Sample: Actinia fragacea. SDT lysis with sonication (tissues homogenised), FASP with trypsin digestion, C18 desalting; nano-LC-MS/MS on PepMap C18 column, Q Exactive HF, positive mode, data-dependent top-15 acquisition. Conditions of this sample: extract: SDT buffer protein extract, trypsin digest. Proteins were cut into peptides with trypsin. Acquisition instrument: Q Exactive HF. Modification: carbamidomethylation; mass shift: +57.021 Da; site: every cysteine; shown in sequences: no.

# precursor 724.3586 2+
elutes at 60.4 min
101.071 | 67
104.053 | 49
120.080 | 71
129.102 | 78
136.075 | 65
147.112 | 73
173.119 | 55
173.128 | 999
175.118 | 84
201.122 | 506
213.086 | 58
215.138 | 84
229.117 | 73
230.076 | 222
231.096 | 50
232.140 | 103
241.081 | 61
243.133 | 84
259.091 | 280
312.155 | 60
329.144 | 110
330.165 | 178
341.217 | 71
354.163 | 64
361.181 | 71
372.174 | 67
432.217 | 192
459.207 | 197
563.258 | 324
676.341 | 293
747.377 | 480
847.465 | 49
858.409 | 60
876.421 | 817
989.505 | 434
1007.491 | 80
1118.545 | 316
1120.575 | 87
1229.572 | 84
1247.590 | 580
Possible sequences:
- TVEEIEALMAEGR (99%)
Modified residues: none
Precursor error: +0.1 ppm
Bond coverage: 11 of 12
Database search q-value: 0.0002
Protein match: Xaa-Pro dipeptidase (LOC116293104, A0A6P8HKP6)
Residues: 470-482
Neutral mass: 1446.703 Da
Ion assignments:
a2 173.128
y8 876.421
y11 1247.590
b2 201.122
y7 747.377
y9 989.505
y5 563.258
y10 1118.545
y6 676.341
EE internal 259.091
b4 459.207
y4 432.217
b3 330.165
y2 232.140
y1 175.118
EI internal 243.133
EI-CO internal 215.138
y11-H2O 1229.572
VE internal 229.117
y3 361.181
EEI internal 372.174
EEI-H2O internal 354.163
EE-H2O internal 241.081
b3-H2O 312.155
y8-H2O 858.409
EE-CO internal 231.096
imm. M 104.053